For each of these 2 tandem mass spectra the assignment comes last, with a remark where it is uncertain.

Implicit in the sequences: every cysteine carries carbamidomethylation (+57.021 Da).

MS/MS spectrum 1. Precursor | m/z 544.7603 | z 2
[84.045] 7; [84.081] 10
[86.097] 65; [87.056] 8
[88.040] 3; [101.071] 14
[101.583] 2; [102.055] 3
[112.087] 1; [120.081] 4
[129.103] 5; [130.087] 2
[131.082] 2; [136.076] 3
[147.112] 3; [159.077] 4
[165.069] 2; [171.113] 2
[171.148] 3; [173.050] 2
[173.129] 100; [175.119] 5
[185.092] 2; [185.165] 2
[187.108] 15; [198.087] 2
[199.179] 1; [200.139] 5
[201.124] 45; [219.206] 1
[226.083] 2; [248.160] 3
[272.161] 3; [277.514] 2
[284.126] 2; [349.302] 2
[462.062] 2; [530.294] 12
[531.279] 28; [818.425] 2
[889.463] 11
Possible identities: none found

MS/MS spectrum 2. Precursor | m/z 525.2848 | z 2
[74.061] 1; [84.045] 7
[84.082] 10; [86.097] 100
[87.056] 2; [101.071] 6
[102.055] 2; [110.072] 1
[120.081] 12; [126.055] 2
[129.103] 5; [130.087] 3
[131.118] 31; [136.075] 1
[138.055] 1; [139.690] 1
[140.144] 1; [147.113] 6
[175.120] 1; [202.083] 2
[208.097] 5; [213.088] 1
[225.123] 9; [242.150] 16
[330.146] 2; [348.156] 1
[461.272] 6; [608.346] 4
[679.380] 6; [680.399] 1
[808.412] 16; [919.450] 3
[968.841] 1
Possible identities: no peptide assigned

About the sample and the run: The material is from Homo sapiens. The proteins were cleaved with trypsin. The mass spectrometer was Q Exactive Plus. Processing: isotope clusters collapsed and converted to charge 1; other peaks left as measured.